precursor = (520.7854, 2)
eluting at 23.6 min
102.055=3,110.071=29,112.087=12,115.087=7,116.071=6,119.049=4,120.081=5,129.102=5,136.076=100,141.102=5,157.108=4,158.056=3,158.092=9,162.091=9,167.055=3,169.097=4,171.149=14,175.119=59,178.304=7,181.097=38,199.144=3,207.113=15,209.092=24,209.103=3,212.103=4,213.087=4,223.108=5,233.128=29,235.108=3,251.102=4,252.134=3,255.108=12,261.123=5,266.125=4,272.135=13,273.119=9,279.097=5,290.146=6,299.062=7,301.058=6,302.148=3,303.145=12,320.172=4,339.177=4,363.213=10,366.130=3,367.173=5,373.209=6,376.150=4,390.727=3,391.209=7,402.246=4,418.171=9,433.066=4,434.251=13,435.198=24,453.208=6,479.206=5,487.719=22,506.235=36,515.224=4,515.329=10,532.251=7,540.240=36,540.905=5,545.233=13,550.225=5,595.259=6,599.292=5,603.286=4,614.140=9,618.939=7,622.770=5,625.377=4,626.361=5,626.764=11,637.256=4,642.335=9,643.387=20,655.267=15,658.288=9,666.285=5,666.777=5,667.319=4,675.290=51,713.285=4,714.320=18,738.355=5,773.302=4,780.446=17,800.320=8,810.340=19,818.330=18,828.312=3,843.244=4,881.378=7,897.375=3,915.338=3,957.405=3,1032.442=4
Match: LM[Oxidation]HQINLR (firm)
Molecular formula: C44H77N15O12S
Precursor error: -3.3 ppm
Matched intensity: 20%
Bonds covered: 5 of 7
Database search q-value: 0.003
Protein's organism: Scylla paramamosain
Neutral mass: 1039.556 Da
Cleavage: one end was not made by the enzyme
Order taken from the database: L1-M2, N6-L7
Peak assignments:
- 110.071: imm(H)
- 112.087: imm(R-17)
- 157.108: y1-18
- 158.092: y1-17
- 175.119: y1
- 233.128: a2
- 261.123: b2
- 390.727: y6^2
- 402.246: y3
- 515.329: y4
- 626.361: y5-17
- 643.387: y5
- 780.446: y6

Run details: The biological source of the sample is Scylla paramamosain. Proteins were digested with trypsin. MS2 spectra: HCD, acquired on Orbitrap Fusion Lumos.